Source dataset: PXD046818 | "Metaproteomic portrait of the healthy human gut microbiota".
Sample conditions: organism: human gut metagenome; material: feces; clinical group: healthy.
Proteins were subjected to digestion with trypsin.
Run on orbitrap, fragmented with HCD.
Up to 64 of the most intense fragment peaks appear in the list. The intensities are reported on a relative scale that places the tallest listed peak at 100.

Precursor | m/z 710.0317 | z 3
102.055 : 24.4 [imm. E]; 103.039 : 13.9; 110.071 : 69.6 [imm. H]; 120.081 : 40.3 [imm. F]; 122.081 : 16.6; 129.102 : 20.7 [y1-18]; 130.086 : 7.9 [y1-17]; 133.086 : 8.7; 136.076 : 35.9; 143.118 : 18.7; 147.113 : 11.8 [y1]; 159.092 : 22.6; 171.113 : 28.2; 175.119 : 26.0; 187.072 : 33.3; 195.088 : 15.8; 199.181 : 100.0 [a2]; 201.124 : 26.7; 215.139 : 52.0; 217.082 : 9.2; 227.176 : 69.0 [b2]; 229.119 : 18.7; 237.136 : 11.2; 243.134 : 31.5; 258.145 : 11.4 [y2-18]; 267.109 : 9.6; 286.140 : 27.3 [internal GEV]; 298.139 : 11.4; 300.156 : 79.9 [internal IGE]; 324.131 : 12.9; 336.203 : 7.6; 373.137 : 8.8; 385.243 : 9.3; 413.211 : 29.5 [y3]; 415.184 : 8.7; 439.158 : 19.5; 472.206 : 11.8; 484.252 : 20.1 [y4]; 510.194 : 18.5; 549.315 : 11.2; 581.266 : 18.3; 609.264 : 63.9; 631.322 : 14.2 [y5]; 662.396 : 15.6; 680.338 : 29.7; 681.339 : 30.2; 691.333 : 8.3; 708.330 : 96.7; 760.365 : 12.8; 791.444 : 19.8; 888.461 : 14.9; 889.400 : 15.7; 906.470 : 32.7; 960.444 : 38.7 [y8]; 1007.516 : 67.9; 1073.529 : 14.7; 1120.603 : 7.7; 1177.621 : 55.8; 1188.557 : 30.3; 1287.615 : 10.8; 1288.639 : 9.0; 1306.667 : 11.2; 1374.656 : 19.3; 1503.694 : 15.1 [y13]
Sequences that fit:
1) ILIGEVTVVDESEP(ox)FAHEK	0.35
2) none of these	0.65
Precursor neutral mass: 2127.073 Da